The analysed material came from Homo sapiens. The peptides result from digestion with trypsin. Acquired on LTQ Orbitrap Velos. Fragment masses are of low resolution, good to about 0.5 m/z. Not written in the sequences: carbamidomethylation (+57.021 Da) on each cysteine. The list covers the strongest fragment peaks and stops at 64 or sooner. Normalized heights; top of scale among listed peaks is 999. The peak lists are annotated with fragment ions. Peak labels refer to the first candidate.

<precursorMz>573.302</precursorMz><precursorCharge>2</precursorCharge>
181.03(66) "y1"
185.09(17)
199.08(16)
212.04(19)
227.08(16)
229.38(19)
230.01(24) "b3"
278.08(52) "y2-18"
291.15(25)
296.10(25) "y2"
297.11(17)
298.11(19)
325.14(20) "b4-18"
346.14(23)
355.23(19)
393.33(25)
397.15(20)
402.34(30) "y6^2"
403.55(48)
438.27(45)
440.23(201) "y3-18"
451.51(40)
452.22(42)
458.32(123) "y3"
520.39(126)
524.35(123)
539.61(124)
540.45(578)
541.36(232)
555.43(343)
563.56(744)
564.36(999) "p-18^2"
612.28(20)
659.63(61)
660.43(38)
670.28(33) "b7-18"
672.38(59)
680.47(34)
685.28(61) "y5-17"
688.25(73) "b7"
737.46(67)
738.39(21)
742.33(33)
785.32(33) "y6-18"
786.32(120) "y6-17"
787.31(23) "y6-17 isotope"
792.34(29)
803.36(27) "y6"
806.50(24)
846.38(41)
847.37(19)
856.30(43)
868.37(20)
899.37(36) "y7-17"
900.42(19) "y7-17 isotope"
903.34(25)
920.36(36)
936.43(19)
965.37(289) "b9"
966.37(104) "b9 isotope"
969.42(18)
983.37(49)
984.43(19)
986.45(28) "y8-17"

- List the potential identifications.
  AASLTEDR[Label:13C(6)]DR[Label:13C(6)]
How sure: 0.99
Other candidates: none in contention